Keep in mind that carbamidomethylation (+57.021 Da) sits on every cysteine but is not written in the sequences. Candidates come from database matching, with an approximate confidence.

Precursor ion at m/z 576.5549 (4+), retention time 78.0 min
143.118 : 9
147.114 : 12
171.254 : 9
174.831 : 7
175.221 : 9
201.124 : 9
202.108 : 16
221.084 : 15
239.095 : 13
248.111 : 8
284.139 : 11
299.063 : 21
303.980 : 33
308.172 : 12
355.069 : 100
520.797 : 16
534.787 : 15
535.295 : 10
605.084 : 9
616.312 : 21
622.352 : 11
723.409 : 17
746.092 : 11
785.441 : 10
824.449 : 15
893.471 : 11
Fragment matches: 147.114 = y1 +K, 622.352 = y5, 723.409 = y6 +T, 824.449 = y7 +T, 308.172 = b3 +AVH, 785.441 = b7, 534.787 = b9 2+ +PW, 616.312 = b10 2+ +Y, 143.118 = a2
Plausible peptides:
1) AVHVIHQPWYFTTTYNVVK [0.90]
Modified residues: none
Chemical formula: C111H159N27O27
Theoretical neutral mass: 2302.1899 Da
Precursor error: +0.3 ppm
Explained intensity: 28%
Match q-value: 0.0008

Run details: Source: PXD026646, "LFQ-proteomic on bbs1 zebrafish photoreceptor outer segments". The sample analysed here came from Danio rerio. Sample details: material: photoreceptor outer segments (retina); genotype: bbs1 knockout; time: adult, 5 months; extract: sucrose gradient enriched outer segments. Proteolytic enzyme: trypsin. Measured on Q Exactive HF (HCD).